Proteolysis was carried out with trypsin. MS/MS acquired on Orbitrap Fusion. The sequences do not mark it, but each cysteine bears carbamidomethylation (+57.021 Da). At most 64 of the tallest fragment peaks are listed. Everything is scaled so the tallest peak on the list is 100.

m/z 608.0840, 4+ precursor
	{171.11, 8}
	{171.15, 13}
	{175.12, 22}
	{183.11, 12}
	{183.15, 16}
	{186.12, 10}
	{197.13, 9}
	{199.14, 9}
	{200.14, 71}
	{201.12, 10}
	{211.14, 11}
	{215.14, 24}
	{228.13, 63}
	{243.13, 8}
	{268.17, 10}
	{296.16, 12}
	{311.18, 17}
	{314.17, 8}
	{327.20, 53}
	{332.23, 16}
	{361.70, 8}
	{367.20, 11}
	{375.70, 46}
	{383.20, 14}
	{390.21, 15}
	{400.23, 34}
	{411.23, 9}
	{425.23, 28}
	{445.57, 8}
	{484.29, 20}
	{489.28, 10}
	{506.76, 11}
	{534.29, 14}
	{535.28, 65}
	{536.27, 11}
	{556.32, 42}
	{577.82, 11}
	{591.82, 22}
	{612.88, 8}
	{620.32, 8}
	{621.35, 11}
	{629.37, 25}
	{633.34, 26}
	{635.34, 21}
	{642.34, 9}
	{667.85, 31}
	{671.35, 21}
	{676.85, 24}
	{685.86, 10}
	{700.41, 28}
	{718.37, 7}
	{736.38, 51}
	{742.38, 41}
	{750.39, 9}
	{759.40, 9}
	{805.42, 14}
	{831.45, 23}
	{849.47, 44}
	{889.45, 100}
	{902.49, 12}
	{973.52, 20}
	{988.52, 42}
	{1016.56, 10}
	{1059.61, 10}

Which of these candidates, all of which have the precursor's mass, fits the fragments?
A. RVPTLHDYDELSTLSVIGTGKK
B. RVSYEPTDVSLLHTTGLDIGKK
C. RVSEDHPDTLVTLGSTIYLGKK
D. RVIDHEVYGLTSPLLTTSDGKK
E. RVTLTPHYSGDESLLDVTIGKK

The answer is RVIDHEVYGLTSPLLTTSDGKK, option D.

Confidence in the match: high
Assignments: 311.18: b5++ | 332.23: y3+ | 375.70: b6++ | 425.23: b7++ | 484.29: b4+ | 506.76: b8++ | 534.29: y5+ | 535.28: b9++ | 591.82: b10++ | 621.35: b5+ | 633.34: b11-H2O++ | 635.34: y6+ | 642.34: b11++ | 676.85: b12-H2O++ | 685.86: b12++ | 718.37: y7-H2O+ | 736.38: y7+ | 750.39: b6+ | 831.45: b7-H2O+ | 849.47: b7+ | 973.52: y18++ | 1059.61: y10+